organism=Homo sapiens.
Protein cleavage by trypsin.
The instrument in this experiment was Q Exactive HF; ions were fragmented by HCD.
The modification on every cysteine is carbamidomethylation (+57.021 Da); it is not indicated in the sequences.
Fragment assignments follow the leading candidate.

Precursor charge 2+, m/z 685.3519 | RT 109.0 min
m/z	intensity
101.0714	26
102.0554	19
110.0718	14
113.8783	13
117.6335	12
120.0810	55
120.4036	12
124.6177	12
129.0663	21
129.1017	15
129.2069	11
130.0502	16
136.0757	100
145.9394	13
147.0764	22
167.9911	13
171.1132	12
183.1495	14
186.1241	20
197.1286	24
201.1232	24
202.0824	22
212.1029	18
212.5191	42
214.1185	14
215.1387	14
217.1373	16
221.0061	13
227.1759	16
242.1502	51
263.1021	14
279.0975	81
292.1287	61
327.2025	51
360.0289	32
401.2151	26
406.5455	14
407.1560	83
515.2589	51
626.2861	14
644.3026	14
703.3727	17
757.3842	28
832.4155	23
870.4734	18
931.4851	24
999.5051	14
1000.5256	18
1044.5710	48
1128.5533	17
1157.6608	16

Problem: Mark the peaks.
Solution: b3 (242.1502); y4 (515.2589); y6 (757.3842); y3 (401.2151); a2 (101.0714); b2 (129.0663); imm. E (102.0554); y7 (870.4734); y9 (1128.5533); y5-H2O (626.2861); y8 (999.5051); y5 (644.3026)

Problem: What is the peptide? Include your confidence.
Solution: GALEEILENPER
Reliability: 99%

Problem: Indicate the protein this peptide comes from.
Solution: Transcription elongation factor SPT6 (SUPT6H, Q7KZ85), residues 1087 to 1098.